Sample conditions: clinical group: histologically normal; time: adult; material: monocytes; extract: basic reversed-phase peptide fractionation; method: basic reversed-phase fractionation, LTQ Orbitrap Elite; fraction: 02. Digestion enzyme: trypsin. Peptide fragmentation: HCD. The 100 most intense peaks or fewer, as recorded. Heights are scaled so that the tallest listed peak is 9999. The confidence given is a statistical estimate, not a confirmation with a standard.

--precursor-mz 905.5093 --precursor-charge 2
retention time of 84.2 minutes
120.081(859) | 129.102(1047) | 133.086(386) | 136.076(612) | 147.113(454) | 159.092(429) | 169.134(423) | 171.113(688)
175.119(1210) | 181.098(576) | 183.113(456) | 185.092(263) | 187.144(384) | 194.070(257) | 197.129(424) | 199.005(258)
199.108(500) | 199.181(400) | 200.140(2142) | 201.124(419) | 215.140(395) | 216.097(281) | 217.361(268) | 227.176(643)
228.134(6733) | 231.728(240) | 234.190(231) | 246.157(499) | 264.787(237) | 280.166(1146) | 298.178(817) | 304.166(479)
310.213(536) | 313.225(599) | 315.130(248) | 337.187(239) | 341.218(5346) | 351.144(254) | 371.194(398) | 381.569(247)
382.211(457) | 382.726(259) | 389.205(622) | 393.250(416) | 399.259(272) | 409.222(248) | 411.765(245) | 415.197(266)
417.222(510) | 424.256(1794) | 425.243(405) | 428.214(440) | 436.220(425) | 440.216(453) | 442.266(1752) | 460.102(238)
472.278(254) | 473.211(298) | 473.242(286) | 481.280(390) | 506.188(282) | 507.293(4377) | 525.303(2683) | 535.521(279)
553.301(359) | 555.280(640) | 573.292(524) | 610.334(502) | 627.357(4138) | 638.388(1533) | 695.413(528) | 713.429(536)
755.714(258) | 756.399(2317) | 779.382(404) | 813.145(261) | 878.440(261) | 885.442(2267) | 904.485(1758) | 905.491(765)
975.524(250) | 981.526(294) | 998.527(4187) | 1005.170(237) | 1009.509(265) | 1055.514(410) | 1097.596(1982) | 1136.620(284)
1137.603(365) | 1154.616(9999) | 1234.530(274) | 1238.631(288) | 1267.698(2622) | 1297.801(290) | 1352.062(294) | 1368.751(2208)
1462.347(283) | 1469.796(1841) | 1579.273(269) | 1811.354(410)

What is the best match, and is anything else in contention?
[+43.0058]-AILTTIGVLEEPLGNAR - 0.99

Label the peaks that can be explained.
m/z 1154.616: y11
m/z 228.134: b2
m/z 341.218: b3
m/z 998.527: y9
m/z 627.357: y6
m/z 525.303: b5-H2O
m/z 1267.698: y12
m/z 756.399: y7
m/z 885.442: y8
m/z 1368.751: y13
m/z 200.140: a2
m/z 1097.596: y10
m/z 1469.796: y14
m/z 424.256: b4-H2O
m/z 442.266: b4
m/z 638.388: b6-H2O
m/z 175.119: y1
m/z 171.113: internal-IG
m/z 227.176: internal-IL
m/z 313.225: a3
m/z 695.413: b7-H2O
m/z 417.222: y4
m/z 610.334: y6-NH3
m/z 246.157: y2
m/z 382.211: internal-PLGN
m/z 197.129: internal-LT-H2O
m/z 199.181: internal-IL-CO
m/z 215.140: internal-LT
m/z 187.144: internal-LT-CO

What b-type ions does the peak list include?
b2, b3 and b4.

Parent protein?
Serine/threonine-protein phosphatase 6 regulatory subunit 2 (PPP6R2, O75170), residues 327 to 343.

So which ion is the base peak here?
The ion at m/z 1154.616 is y11, corresponding to the last 11 residues (GVLEEPLGNAR), charge 1+.

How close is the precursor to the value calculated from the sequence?
Computed m/z 905.5071, giving +2.4 ppm error.